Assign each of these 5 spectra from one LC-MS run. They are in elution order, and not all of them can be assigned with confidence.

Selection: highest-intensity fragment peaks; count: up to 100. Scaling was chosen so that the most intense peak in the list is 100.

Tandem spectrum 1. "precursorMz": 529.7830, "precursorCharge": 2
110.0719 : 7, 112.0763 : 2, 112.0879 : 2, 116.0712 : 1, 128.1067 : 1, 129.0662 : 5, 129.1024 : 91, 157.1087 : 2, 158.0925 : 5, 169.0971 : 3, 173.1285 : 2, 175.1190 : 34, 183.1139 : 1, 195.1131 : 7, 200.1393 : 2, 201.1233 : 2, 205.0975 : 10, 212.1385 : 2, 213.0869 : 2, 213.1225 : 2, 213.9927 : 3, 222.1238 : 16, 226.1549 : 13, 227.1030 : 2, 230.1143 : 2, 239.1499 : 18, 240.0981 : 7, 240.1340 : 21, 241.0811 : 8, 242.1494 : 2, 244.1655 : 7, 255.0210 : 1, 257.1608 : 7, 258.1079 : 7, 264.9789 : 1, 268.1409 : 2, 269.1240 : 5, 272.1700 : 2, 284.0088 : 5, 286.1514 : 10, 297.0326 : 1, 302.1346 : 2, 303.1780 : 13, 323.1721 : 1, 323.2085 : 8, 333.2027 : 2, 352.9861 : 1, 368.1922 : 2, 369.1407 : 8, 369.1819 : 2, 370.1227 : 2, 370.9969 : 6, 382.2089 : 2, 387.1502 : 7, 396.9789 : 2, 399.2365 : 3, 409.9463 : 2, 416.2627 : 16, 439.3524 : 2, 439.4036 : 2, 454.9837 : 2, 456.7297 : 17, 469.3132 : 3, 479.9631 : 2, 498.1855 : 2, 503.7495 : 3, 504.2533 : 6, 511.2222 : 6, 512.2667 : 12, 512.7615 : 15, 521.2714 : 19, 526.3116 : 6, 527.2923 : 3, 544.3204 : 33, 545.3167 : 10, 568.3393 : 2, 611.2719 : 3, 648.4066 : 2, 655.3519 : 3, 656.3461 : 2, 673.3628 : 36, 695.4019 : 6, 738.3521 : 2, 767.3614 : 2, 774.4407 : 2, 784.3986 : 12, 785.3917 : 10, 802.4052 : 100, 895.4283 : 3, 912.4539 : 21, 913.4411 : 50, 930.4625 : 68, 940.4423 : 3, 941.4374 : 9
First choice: KQEEQLQR
Confidence: 99%
Other contenders: none in contention
Modified residues: none; Calculated mass: 1057.5516 Da; Cleavages seen: 7 of 7; Protein's organism: Homo sapiens
Peaks accounted for: 802.41 is y(6)+ | 930.46 is y(7)+ | 913.44 is y(7)-NH3+ | 673.36 is y(5)+ | 175.12 is y(1)+ | 544.32 is y(4)+ | 912.45 is y(7)-H2O+ | 240.13 is b(2)-NH3+ | 521.27 is p-NH3++ | 239.15 is b(2)-H2O+ | 456.73 is y(7)-H2O++ | 416.26 is y(3)+ | 303.18 is y(2)+ | 784.40 is y(6)-H2O+ | 286.15 is y(2)-NH3+ | 369.14 is internal-QEE-H2O | 240.10 is internal-QE-H2O | 257.16 is b(2)+ | 258.11 is internal-QE | 387.15 is internal-QEE | 526.31 is y(4)-H2O+ | 158.09 is y(1)-NH3+ | 527.29 is y(4)-NH3+ | 655.35 is y(5)-H2O+ | 399.24 is y(3)-NH3+ | 242.15 is internal-QL | 368.19 is b(3)-H2O+ | 157.11 is y(1)-H2O+ | 112.09 is immonium R-NH3 | 230.11 is internal-QE-CO

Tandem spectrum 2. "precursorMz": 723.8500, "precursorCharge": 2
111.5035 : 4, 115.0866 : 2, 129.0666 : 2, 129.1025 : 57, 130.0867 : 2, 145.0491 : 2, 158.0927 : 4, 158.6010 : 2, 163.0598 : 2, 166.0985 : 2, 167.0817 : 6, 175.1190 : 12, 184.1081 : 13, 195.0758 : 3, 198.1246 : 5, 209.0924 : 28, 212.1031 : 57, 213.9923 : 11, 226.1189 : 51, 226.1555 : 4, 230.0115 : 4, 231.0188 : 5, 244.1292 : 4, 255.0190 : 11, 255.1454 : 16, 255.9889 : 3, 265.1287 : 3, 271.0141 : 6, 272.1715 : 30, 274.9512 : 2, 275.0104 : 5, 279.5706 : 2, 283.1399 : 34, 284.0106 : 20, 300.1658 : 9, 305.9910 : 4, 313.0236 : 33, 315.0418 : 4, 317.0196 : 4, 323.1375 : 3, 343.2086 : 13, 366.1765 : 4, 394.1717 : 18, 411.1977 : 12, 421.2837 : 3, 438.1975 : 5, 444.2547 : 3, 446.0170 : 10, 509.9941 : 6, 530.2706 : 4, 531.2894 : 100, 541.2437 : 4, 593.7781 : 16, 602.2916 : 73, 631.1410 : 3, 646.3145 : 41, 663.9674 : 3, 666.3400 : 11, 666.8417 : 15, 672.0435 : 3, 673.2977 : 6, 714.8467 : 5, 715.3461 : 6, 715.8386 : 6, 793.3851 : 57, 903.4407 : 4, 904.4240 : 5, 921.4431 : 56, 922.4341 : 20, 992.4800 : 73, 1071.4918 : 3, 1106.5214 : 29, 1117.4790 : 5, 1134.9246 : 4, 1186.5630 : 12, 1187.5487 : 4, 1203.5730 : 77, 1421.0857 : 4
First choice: DKPNAQFDSTAPR
Confidence: 99%
Other contenders: none in contention
Modified residues: none; Calculated mass: 1445.6899 Da; Cleavages seen: 12 of 12; Protein's organism: Homo sapiens
Peaks accounted for: 531.29 is y(5)+ | 1203.57 is y(11)+ | 992.48 is y(9)+ | 602.29 is y(11)++ | 793.39 is y(7)+ | 212.10 is internal-PN | 921.44 is y(8)+ | 226.12 is b(2)-H2O+ | 646.31 is y(6)+ | 283.14 is internal-PNA | 272.17 is y(2)+ | 1106.52 is y(10)+ | 255.15 is y(2)-NH3+ | 593.78 is y(11)-NH3++ | 666.84 is y(12)++ M+1 | 343.21 is y(3)+ | 184.11 is internal-PN-CO | 175.12 is y(1)+ | 411.20 is internal-PNAQ | 666.34 is y(12)++ | 673.30 is internal-PNAQFD | 715.35 is p-NH3++ | 904.42 is y(8)-NH3+ | 438.20 is b(4)-NH3+ | 714.85 is p-H2O++ | 226.16 is internal-KP | 158.09 is y(1)-NH3+ | 244.13 is b(2)+ | 444.25 is y(4)+

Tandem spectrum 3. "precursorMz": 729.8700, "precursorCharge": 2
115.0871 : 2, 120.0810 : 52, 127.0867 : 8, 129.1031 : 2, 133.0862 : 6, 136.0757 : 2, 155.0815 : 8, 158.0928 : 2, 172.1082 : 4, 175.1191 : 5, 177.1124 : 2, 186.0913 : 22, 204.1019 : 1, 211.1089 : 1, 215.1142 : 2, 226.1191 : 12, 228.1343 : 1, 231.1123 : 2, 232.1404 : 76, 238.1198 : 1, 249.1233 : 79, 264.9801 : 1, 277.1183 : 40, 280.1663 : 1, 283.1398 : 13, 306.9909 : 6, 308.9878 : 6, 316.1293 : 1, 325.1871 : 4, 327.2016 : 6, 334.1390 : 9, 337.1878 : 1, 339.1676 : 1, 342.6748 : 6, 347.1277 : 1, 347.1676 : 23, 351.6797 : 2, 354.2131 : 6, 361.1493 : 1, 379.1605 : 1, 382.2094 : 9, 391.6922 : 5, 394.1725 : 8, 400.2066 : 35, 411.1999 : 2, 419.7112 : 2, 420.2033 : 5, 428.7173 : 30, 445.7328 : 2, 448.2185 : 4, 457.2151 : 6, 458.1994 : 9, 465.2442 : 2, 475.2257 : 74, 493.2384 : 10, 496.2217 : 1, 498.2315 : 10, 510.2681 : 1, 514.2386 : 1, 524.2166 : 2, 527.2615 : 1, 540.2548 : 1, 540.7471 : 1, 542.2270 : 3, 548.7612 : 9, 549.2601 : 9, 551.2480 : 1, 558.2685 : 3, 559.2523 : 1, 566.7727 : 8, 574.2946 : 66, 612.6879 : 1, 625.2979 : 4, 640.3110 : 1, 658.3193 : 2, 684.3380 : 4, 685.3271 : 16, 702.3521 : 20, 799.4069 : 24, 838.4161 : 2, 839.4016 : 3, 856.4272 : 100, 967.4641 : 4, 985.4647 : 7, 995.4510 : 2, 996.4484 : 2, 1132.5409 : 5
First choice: GLRFEGPQVQDGR
Confidence: 90%
Other contenders: none in contention
Modified residues: none; Calculated mass: 1457.7375 Da; Cleavages seen: 10 of 12; Protein's organism: Homo sapiens
Peaks accounted for: 856.43 is y(8)+ | 249.12 is internal-FE-CO | 232.14 is y(2)+ | 475.23 is y(4)+ | 574.29 is y(5)+ | 120.08 is immonium F | 277.12 is internal-FE | 400.21 is y(7)++ | 428.72 is y(8)++ | 799.41 is y(7)+ | 347.17 is y(3)+ | 702.35 is y(6)+ | 685.33 is y(6)-NH3+ | 283.14 is internal-GPQ | 226.12 is internal-PQ | 493.24 is y(9)++ | 334.14 is internal-FEG | 382.21 is internal-GPQV | 458.20 is y(4)-NH3+ | 566.77 is y(10)++ | 127.09 is internal-GP-CO | 155.08 is internal-GP | 985.46 is y(9)+ | 457.22 is y(4)-H2O+ | 342.67 is y(6)-H2O++ | 391.69 is y(7)-NH3++ | 175.12 is y(1)+ | 1132.54 is y(10)+ | 420.20 is y(8)-NH3++ | 684.34 is y(6)-H2O+ | 625.30 is internal-PQVQDG | 967.46 is y(9)-H2O+ | 325.19 is internal-PQV | 839.40 is y(8)-NH3+ | 351.68 is y(6)++ | 838.42 is y(8)-H2O+ | 215.11 is y(2)-NH3+ | 419.71 is y(8)-H2O++ | 158.09 is y(1)-NH3+ | 316.13 is internal-FEG-H2O | 228.13 is internal-QV

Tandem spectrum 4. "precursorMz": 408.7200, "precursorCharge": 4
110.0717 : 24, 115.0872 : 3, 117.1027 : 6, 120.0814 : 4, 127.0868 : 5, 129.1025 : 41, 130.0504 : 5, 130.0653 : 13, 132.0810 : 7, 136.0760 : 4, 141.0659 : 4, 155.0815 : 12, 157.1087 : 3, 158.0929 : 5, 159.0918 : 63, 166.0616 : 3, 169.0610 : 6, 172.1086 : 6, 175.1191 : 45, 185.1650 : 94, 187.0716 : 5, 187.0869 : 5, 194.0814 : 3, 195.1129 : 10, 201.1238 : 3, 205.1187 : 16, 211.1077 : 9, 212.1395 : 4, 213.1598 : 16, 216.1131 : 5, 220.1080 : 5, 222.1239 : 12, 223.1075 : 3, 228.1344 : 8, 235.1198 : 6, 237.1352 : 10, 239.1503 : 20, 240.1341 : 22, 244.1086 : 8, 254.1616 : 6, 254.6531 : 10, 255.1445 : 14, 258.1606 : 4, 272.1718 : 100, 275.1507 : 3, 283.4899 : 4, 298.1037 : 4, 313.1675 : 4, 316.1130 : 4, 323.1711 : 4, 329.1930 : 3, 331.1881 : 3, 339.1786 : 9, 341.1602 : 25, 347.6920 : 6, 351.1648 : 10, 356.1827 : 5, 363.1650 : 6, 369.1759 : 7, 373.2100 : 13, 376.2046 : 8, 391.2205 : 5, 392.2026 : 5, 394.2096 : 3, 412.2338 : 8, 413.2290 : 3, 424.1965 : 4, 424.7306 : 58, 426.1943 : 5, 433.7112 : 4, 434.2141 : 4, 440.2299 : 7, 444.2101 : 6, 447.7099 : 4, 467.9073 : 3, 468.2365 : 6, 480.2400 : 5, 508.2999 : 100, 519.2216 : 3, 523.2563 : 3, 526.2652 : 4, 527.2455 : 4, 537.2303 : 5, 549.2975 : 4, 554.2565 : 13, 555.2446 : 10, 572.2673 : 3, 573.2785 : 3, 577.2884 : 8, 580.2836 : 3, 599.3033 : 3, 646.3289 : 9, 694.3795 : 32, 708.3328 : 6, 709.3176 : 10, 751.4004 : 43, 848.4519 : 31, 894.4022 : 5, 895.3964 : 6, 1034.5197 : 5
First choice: (carb)-RLREGEPGWVHPR
Confidence: 99%
Other contenders: none in contention
Modified residues: carbamylation on the N-terminus; Calculated mass: 1630.8441 Da; Cleavages seen: 8 of 12; Protein's organism: Homo sapiens
Peaks accounted for: 508.30 is y(4)+ | 272.17 is y(2)+ | 159.09 is immonium W | 424.73 is y(7)++ | 175.12 is y(1)+ | 751.40 is y(6)+ | 694.38 is y(5)+ | 848.45 is y(7)+ | 341.16 is internal-PGW | 110.07 is immonium H | 205.12 is y(3)++ | 255.14 is y(2)-NH3+ | 155.08 is internal-PG | 254.65 is y(4)++ | 237.14 is internal-VH | 339.18 is y(5)-NH3++ | 244.11 is internal-GW | 577.29 is internal-PGWVH | 376.20 is y(6)++ | 440.23 is internal-PGWV | 169.06 is internal-EG-H2O | 254.16 is y(2)-H2O+ | 347.69 is y(5)++ | 235.12 is internal-HP | 391.22 is y(3)-H2O+ | 158.09 is y(1)-NH3+ | 392.20 is y(3)-NH3+ | 1034.52 is y(9)+ | 187.07 is internal-EG | 216.11 is internal-GW-CO | 127.09 is internal-PG-CO | 298.10 is internal-EGE-H2O | 316.11 is internal-EGE | 283.49 is y(7)+++ | 573.28 is y(10)-H2O++ | 157.11 is y(1)-H2O+

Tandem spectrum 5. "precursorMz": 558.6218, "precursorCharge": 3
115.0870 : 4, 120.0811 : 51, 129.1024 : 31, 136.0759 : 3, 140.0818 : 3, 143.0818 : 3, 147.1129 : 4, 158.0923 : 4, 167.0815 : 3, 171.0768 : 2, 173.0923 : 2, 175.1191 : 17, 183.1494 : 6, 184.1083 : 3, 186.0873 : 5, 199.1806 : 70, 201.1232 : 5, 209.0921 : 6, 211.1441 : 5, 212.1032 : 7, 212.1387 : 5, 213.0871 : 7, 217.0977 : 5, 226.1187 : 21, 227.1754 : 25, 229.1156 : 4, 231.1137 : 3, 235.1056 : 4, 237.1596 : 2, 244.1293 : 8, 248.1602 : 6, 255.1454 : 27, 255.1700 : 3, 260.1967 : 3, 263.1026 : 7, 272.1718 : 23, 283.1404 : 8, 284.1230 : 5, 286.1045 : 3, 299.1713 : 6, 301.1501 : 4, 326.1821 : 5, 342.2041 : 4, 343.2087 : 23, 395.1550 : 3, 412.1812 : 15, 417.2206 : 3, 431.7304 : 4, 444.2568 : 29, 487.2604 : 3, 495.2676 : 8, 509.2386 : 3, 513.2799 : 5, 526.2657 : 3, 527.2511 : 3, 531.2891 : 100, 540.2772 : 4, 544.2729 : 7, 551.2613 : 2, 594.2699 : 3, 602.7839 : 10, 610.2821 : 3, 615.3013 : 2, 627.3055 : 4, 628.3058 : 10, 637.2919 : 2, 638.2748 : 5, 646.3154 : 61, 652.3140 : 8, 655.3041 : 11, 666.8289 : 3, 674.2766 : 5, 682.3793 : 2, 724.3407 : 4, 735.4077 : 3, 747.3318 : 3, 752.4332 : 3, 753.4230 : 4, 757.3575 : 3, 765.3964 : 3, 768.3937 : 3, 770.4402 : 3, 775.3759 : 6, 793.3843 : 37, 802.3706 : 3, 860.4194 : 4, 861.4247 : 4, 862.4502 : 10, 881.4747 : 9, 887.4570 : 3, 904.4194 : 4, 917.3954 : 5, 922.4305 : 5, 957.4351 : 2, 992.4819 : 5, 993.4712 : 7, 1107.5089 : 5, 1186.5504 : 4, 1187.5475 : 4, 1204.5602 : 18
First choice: LLDKPN(deam)AQFDSTAPR
Confidence: 80%
Other contenders: LLDKPNAQ(deam)FDSTAPR (20%)
Too few site-determining ions to place the modification firmly.
Protein's organism: Homo sapiens
Peaks accounted for (first sequence): 531.29 is y(5)+ | 199.18 is a(2)+ | 646.32 is y(6)+ | 120.08 is immonium F | 793.38 is y(7)+ | 444.26 is y(4)+ | 255.15 is y(2)-NH3+ | 227.18 is b(2)+ | 272.17 is y(2)+ | 343.21 is y(3)+ | 1204.56 is y(11)+ | 175.12 is y(1)+ | 412.18 is internal-PN(deam)AQ | 628.31 is y(6)-H2O+ | 602.78 is y(11)++ | 881.47 is b(8)+ | 244.13 is internal-DK | 213.09 is internal-PN(deam) | 263.10 is internal-FD | 775.38 is y(7)-H2O+ | 284.12 is internal-PN(deam)A | 1107.51 is y(10)+ | 513.28 is y(5)-H2O+ | 992.48 is y(9)+ | 326.18 is y(3)-NH3+ | 674.28 is internal-PN(deam)AQFD | 1187.55 is y(11)-H2O+ M+1 | 904.42 is y(8)-NH3+ | 342.20 is b(3)+ | 235.11 is internal-FD-CO | 158.09 is y(1)-NH3+ | 1186.55 is y(11)-H2O+ | 724.34 is y(13)++ | 666.83 is y(12)++ | 594.27 is y(11)-NH3++ | 735.41 is b(7)-H2O+ | 173.09 is internal-TA | 682.38 is b(6)+

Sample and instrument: The sample was taken from Homo sapiens. Fragmentation was carried out by HCD.